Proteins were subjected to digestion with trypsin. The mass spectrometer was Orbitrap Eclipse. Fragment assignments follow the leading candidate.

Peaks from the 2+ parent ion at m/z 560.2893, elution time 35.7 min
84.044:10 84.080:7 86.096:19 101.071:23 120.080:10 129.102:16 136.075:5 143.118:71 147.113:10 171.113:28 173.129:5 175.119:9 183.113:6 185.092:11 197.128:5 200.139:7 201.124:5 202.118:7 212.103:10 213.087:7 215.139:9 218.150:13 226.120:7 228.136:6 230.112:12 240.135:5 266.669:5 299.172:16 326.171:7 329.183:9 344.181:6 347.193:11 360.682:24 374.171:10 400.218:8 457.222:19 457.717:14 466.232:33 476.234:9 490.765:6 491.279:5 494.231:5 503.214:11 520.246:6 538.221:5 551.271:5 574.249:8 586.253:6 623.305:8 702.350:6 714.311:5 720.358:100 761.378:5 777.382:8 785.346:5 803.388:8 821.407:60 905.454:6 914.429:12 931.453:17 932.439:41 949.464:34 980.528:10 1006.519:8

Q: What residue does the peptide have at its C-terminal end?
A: That is lysine (K).

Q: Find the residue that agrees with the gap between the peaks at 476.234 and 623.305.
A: It works out to 147.071, which fits phenylalanine (F) (residue mass 147.068).

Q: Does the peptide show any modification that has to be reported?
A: No.

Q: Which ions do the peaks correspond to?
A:
mz,ion
147.113,y1
218.150,y2
347.193,y3
476.234,y4
623.305,y5
720.358,y6
360.682,y6++
821.407,y7
949.464,y8
171.113,b2
299.172,b3
400.218,b4
129.102,y1-H2O
200.139,y2-H2O
201.124,y2-NH3
329.183,y3-H2O
702.350,y6-H2O
803.388,y7-H2O
931.453,y8-H2O
932.439,y8-NH3
466.232,y8-H2O++
143.118,a2
202.118,internal QT-CO
212.103,internal QT-H2O
228.136,internal VQ
230.112,internal QT
374.171,internal PFE
503.214,internal PFEE
574.249,internal PFEEA
84.044,imm E-H2O
84.080,imm K-NH3
101.071,imm Q
120.080,imm F

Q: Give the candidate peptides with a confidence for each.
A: AVQTPFEEAK
Match confidence: 99%
Also possible: none close

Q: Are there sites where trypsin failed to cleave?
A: None present.

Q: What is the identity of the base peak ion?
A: The peak at m/z 720.358 belongs to y6, i.e. the last 6 residues (PFEEAK), charge 1+.